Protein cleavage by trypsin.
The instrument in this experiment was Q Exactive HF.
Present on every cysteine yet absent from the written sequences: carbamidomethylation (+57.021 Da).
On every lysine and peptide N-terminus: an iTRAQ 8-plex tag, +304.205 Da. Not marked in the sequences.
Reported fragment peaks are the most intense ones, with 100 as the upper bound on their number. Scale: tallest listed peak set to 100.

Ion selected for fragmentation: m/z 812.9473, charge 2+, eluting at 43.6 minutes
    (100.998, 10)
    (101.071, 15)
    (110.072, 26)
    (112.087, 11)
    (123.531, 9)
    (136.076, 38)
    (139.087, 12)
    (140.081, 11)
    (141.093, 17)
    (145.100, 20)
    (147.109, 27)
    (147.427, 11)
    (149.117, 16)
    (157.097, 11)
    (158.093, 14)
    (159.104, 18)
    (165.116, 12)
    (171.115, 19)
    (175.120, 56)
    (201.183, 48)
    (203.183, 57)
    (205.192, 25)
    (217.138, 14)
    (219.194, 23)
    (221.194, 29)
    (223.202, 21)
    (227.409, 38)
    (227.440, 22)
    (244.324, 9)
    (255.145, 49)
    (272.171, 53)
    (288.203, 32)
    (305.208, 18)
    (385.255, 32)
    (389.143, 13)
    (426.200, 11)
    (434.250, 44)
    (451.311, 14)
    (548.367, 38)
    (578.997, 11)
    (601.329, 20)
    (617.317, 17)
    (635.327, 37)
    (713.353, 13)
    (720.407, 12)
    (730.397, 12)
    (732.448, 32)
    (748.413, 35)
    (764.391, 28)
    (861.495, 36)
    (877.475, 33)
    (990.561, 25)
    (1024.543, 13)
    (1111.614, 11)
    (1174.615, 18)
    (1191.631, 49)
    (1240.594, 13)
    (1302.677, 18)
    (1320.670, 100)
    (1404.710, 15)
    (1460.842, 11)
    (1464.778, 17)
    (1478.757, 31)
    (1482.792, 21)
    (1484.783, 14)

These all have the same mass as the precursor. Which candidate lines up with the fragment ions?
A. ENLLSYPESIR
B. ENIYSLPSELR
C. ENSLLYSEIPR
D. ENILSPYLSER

C
Count the b and y ions that match: 8 for A, 6 for B, 12 for C and 5 for D.

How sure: 99%
Fragment assignments: 112.087 immonium R-17, 136.076 immonium Y, 158.093 y1-17, 175.120 y1, 255.145 y2-17, 272.171 y2, 385.255 y3, 434.250 b1, 601.329 y5, 617.317 b3-18, 635.327 b3, 730.397 b4-18, 748.413 b4, 764.391 y6, 861.495 b5, 877.475 y7, 990.561 y8, 1174.615 y10-17, 1191.631 y10